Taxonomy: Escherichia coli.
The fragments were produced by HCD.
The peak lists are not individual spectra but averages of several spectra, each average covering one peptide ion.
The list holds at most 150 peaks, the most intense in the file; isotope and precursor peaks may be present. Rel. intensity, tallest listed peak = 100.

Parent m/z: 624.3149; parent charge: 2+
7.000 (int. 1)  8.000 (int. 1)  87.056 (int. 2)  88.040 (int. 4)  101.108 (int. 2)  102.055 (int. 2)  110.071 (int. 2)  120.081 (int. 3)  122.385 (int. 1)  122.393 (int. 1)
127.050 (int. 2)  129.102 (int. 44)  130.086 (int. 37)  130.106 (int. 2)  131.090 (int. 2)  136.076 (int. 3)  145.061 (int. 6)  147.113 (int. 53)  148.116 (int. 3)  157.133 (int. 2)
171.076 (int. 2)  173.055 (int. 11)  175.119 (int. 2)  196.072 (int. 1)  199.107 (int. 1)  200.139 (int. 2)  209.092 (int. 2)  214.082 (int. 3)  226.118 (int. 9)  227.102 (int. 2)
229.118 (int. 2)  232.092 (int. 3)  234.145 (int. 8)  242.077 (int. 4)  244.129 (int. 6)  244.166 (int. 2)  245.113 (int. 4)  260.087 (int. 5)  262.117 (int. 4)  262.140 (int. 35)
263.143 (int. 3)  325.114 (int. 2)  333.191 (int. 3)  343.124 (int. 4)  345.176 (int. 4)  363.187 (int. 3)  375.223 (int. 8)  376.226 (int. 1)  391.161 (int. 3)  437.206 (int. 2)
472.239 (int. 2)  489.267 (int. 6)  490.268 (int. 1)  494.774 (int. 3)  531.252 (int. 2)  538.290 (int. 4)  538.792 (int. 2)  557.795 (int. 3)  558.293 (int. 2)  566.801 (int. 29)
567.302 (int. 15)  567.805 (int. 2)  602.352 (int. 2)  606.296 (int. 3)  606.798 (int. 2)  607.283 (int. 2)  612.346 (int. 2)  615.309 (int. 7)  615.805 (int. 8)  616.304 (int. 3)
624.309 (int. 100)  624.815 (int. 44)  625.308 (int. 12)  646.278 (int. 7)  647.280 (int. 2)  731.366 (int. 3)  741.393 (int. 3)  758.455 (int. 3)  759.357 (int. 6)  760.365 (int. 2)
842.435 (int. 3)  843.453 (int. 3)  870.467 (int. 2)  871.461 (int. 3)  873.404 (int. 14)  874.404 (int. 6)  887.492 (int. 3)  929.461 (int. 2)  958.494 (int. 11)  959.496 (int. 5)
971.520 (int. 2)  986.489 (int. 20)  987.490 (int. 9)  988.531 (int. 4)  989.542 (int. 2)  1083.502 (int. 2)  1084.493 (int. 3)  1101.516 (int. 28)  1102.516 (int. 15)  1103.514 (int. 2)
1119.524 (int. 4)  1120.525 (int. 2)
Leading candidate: DGSTERINLDK (99%)
Modifications: none | Chemical formula: C50H86N16O21 | Monoisotopic mass: 1246.6153 Da | Backbone bonds with an ion: 10 of 10 | Order taken from the database: none
Peaks accounted for: 147.113 is y1 | 262.140 is y2 | 375.223 is y3 | 489.267 is y4 | 602.352 is y5 | 758.455 is y6 | 887.492 is y7 | 494.774 is y8²⁺ | 538.290 is y9²⁺ | 566.801 is y10²⁺ | 173.055 is b2 | 260.087 is b3 | 646.278 is b6 | 759.357 is b7 | 873.404 is b8 | 437.206 is b8²⁺ | 986.489 is b9 | 1101.516 is b10 | 129.102 is y1-H2O | 130.086 is y1-NH3 | 244.129 is y2-H2O | 245.113 is y2-NH3 | 472.239 is y4-NH3 | 870.467 is y7-NH3 | 971.520 is y8-NH3 | 557.795 is y10-H2O²⁺ | 242.077 is b3-H2O | 343.124 is b4-H2O | 1083.502 is b10-H2O | 1084.493 is b10-NH3 | 88.040 is a1 | 145.061 is a2 | 232.092 is a3 | 731.366 is a7 | 958.494 is a9 | 615.309 is precursor-H2O²⁺ | 615.805 is precursor-NH3²⁺ | 624.309 is precursor²⁺ | 229.118 is int. LD | 87.056 is imm(N) | 101.108 is imm(K) | 102.055 is imm(E) | 130.106 is y1-H2O M+1 | 131.090 is y1-NH3 M+1 | 148.116 is y1 M+1 | 263.143 is y2 M+1 | 376.226 is y3 M+1 | 490.268 is y4 M+1 | 538.792 is y9²⁺ M+1 | 558.293 is y10-H2O²⁺ M+1 | 567.302 is y10²⁺ M+1 | 567.805 is y10²⁺ M+2 | 616.304 is precursor-NH3²⁺ M+1 | 624.815 is precursor²⁺ M+1 | 625.308 is precursor²⁺ M+2 | 647.280 is b6 M+1 | 760.365 is b7 M+1 | 874.404 is b8 M+1 | 959.496 is a9 M+1 | 987.490 is b9 M+1 | 1102.516 is b10 M+1 | 1103.514 is b10 M+2